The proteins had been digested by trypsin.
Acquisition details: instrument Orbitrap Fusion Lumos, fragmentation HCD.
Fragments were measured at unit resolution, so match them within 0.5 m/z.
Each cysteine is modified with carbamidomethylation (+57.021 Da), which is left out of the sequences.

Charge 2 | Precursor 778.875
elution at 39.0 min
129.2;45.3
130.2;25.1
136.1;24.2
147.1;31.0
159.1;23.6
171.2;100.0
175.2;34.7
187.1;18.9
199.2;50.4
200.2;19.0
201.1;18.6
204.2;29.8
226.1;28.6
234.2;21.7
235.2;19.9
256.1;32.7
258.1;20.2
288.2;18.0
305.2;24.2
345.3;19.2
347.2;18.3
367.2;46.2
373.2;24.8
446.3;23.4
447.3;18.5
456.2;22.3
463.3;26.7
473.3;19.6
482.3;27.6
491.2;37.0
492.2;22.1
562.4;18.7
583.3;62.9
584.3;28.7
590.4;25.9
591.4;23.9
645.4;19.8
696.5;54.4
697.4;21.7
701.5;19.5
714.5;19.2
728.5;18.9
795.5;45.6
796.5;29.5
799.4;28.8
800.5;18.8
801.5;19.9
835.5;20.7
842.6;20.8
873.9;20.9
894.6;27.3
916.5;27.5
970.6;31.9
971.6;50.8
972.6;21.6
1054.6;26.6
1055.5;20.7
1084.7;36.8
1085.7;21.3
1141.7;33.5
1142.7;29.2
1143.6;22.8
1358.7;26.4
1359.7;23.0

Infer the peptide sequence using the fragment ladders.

The precursor at m/z 778.875, charge 2+, has a neutral mass of 1555.735 Da.

The y ions, taken from the C-terminus, build up from water plus a proton (19.018):
y1 147.1: +128.1 = K/Q
y2 204.2: +57.1 = G
y3 367.2: +163.0 = Y
y4 482.3: +115.1 = D
y5 583.3: +101.0 = T
y6 696.5: +113.2 = L/I
y7 795.5: +99.0 = V
y8 894.6: +99.1 = V
y9 1054.6: +160.0 = C(+57.02)
y10 1141.7: +87.1 = S
y12 1358.7: +217.0 = possibly C(+57.02) + G
Step from the last y ion to MH+: 198.0 = possibly P + T, or V + V

In the b series, reading runs from the N-terminus and begins at a proton (1.007):
b2 199.2: +198.2 = possibly P + T, or V + V
b3 256.1: +56.9 = G

Joining the ladders at b 256.1 and y 1141.7: 160.0 = C(+57.02)

These singly charged ions give only part of the sequence: [gap 198.2]GCSCVVLTDYG(K/Q). Mass does not tell L from I, so L stands for either.

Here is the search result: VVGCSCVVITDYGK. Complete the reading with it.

198.2 = VV (calculated 198.137)
Its calculated mass is 1555.737 Da, and the precursor gives 1555.735.

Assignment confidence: 0.99
Ions assigned:
y1	147.1
y2	204.2
y3	367.2
y4	482.3
y5	583.3
y6	696.5
y7	795.5
y8	894.6
y9	1054.6
y10	1141.7
y12	1358.7
b2	199.2
b3	256.1
y1-18	129.2
y2-17	187.1
b6-18	645.4
a2	171.2
immonium Y	136.1
y5 13C	584.3
y6 13C	697.4
y7 13C	796.5
y9 13C	1055.5
y10 13C	1142.7
y12 13C	1359.7